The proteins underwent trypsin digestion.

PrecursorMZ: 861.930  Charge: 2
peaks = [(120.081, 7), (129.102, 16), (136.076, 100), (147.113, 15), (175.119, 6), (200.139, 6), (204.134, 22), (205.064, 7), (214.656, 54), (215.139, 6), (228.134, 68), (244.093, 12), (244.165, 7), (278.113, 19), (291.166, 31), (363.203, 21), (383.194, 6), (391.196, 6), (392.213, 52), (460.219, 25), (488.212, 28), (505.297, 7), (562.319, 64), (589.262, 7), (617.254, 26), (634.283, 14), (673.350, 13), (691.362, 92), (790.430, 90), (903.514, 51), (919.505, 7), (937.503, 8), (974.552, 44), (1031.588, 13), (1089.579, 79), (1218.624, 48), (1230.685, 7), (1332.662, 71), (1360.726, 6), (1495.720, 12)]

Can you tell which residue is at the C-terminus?
K (lysine).

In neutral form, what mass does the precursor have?
Evaluating 2 × (m/z − 1.00728) gives 1721.845 Da.

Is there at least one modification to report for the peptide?
None.

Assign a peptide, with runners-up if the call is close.
- GGLYNEDALLEGLSSGK (0.99)

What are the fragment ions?
129.102 = y1-H2O; 136.076 = Y immonium; 147.113 = y1; 200.139 = a3; 204.134 = y2; 228.134 = b3; 244.093 = internal-NE; 278.113 = internal-YN; 291.166 = y3; 363.203 = a4; 391.196 = b4; 488.212 = b5-NH3; 617.254 = b6-NH3; 634.283 = b6; 790.430 = y8; 903.514 = y9; 974.552 = y10; 1089.579 = y11; 1218.624 = y12; 1332.662 = y13; 1495.720 = y14

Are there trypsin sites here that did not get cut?
There are none.

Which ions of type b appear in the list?
b3, b4 and b6.